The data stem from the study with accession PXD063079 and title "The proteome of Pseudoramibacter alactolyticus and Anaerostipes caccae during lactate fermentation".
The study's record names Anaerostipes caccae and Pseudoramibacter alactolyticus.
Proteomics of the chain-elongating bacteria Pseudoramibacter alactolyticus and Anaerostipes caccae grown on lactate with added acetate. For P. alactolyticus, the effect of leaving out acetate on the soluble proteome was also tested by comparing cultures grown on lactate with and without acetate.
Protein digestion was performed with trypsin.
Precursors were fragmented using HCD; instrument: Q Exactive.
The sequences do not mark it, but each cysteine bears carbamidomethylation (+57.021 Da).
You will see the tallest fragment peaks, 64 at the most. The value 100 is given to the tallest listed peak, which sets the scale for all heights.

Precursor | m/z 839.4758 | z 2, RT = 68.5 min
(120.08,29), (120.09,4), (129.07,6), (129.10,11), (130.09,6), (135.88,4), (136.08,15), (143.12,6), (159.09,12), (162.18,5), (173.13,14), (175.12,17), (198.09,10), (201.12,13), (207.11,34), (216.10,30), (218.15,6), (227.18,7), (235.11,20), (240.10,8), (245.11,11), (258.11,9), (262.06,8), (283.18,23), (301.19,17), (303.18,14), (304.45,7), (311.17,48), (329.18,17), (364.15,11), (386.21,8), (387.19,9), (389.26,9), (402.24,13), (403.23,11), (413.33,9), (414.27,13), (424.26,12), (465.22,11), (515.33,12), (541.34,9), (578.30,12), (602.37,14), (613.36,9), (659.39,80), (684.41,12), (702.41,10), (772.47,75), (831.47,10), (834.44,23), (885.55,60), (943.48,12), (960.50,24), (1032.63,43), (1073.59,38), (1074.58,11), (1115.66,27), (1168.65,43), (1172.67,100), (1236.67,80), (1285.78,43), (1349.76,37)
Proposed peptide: GASILGM[Oxidation]FILGSLVQR
Match probability: 99%
Runners-up: none close
Chemical formula: C75H128N20O21S; Cleavages seen: 13 of 15; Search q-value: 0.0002; Protein match: PTS system, mannose/fructose/sorbose family, IID component (ANACAC_03620, B0MJ15); Residues: 184-199; Neutral mass: 1676.937 Da
Matched peaks: 120.08 -> immonium F; 129.07 -> b2+; 173.13 -> internal SI-CO; 175.12 -> y1+; 198.09 -> b3-H2O+; 201.12 -> internal SI; 216.10 -> b3+; 227.18 -> internal IL; 301.19 -> a4+; 303.18 -> y2+; 311.17 -> b4-H2O+; 329.18 -> b4+; 402.24 -> y3+; 424.26 -> b5-H2O+; 465.22 -> internal LGM[Oxidation]F; 515.33 -> y4+; 602.37 -> y5+; 659.39 -> y6+; 772.47 -> y7+; 885.55 -> y8+; 1032.63 -> y9+; 1115.66 -> y10-CH4SO+; 1172.67 -> y11-CH4SO+; 1236.67 -> y11+; 1349.76 -> y12+